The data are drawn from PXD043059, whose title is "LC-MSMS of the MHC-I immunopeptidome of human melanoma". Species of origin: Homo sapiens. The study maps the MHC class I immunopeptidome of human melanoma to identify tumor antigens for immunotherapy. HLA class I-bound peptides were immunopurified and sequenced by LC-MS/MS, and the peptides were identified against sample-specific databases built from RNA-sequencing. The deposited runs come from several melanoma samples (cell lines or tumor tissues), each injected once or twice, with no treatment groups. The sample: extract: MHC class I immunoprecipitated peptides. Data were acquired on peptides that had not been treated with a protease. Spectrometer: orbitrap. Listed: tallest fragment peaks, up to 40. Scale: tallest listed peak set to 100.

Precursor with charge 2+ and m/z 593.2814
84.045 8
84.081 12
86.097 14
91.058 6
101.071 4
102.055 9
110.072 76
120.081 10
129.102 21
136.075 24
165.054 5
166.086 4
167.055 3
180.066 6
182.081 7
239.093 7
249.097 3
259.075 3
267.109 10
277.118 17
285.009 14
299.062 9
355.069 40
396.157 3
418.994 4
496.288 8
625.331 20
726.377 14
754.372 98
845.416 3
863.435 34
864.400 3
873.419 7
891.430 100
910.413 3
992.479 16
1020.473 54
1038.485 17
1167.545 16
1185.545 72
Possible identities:
  RLPEEEHEF (prob. 0.99)
Molecular formula: C52H76N14O18
Monoisotopic mass: 1184.5462 Da
Matched intensity: 73%
Bond coverage: 5 of 8
Organism: Homo sapiens
Identified fragments:
166.086  y(1) +F
496.288  b(4)
625.331  b(5) +E
754.372  b(6) +E
891.430  b(7) +H
1020.473  b(8) +E
277.118  y(2)-H2O
873.419  b(7)-H2O
726.377  a(6)
863.435  a(7)
992.479  a(8)
1185.545  precursor
249.097  int. EH-H2O
267.109  int. EH
84.045  immonium E-H2O
86.097  immonium L/I
102.055  immonium E
110.072  immonium H
120.081  immonium F